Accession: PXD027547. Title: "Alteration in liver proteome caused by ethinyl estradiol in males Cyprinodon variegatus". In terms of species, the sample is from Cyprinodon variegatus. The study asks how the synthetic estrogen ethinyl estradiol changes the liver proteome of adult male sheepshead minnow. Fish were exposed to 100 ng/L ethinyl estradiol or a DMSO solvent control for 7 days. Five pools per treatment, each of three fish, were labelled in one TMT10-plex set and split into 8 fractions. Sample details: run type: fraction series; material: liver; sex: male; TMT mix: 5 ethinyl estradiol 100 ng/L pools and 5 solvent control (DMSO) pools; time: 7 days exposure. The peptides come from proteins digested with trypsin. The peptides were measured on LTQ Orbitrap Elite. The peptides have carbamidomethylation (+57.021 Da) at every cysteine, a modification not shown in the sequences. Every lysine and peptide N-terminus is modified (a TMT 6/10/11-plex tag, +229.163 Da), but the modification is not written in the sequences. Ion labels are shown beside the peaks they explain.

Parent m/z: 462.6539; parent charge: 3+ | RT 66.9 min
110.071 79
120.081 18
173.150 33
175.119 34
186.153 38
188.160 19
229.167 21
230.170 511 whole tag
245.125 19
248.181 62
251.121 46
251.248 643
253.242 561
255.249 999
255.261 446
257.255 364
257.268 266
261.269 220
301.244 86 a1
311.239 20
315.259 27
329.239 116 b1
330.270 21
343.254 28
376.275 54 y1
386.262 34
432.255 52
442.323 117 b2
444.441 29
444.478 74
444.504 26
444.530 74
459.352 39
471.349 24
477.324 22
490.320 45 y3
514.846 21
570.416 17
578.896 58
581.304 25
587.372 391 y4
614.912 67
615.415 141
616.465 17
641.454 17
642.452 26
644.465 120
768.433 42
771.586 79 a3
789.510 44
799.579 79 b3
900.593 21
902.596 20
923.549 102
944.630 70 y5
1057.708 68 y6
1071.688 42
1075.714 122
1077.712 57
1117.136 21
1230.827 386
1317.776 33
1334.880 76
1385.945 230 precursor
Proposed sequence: VLKPGGK
Estimated probability: 0.90
Formula: C56[13C]12H119N12[15N]3O14
Calculated monoisotopic mass: 1384.9375 Da
Matched intensity: 24%
Bond coverage: 5 of 6
Protein match: Anamorsin (CIAPIN1, A0A3Q2G0S1)
Protein positions: 86-92
Organism: Cyprinodon variegatus